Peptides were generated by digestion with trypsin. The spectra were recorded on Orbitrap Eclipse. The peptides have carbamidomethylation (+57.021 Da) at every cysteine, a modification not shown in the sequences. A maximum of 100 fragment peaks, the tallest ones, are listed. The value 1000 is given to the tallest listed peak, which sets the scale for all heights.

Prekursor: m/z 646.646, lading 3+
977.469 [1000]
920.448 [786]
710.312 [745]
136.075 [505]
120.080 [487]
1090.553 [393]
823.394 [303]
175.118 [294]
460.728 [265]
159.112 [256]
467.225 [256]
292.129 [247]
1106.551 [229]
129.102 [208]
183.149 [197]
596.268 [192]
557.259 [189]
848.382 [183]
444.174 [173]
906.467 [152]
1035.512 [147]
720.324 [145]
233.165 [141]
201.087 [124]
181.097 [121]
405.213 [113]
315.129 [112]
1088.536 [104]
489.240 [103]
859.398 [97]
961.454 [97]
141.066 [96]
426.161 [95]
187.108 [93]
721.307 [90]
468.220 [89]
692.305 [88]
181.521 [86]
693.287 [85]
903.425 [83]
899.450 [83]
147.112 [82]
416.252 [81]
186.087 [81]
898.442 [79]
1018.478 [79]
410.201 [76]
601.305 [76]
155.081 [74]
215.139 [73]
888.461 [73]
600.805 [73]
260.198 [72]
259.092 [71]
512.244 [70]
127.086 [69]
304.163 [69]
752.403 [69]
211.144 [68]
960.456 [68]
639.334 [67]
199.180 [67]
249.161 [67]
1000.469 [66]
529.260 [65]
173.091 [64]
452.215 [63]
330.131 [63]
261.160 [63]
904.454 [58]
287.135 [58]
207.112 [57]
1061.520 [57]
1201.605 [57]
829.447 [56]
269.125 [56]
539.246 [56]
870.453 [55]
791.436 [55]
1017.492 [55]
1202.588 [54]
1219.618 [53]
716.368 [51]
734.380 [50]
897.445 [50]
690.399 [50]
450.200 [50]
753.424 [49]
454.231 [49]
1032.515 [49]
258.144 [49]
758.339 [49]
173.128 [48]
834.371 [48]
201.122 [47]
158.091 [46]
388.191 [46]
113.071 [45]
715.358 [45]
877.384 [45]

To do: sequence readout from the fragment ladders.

A precursor at m/z 646.646 with charge 3+ means a neutral mass of 1936.916 Da.

y ions, from the C-terminus, starting at water plus a proton (19.018):
y1 175.118: +156.100 = R
y2 304.163: +129.045 = E
y3 467.225: +163.062 = Y
y4 596.268: +129.043 = E
y5 710.312: +114.044 = N
y6 823.394: +113.082 = L/I
y7 920.448: +97.054 = P
y8 977.469: +57.021 = G
y9 1090.553: +113.084 = L/I
Delta (MH+ - last y): 847.37 = a gap that this step does not resolve

The b series is read from the N-terminus and starts from a proton (1.007):
b(n) 186.087: +185.080 = possibly A + N, or G + Q (order not shown)
b(n) 315.129: +129.042 = E
b(n) 444.174: +129.045 = E
b(n) 557.259: +113.085 = L/I
b(n) 720.324: +163.065 = Y
b(n) 848.382: +128.058 = Q
b(n) 961.454: +113.072 = L/I
b(n) 1018.478: +57.024 = G

The steps fix [185.080 Da]EELYQLGPLNEYER, where a mass stands for residues that they leave open. Read L as L or I.

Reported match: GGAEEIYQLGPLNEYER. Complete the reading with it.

185.080: GGA, 185.080 by calculation
Its calculated mass is 1936.917 Da, and the precursor gives 1936.916.

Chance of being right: 99%
Ions assigned: GP-CO internal 127.086, immonium Y 136.075, GP internal 155.081, a3 158.091, AE-CO internal 173.091, y1 175.118, PL-CO internal 183.149, b3 186.087, AE internal 201.087, PL internal 211.144, EE internal 259.092, y2-NH3 287.135, YQ internal 292.129, y2 304.163, b4 315.129, AEE internal 330.131, IYQ internal 405.213, b5-H2O 426.161, b5 444.174, y3-NH3 450.200, y7-NH3^2+ 452.215, PLNE internal 454.231, y7^2+ 460.728, y3 467.225, y8^2+ 489.240, a6 529.260, b6-H2O 539.246, b6 557.259, y4 596.268, y10-H2O^2+ 600.805, y10-NH3^2+ 601.305, y5-H2O 692.305, y5-NH3 693.287, y5 710.312, b7 720.324, y6 823.394, b8 848.382, y7-NH3 903.425, y7 920.448, y8-NH3 960.456, b9 961.454, y8 977.469, b10-H2O 1000.469, b10 1018.478, y9 1090.553, y10-NH3 1201.605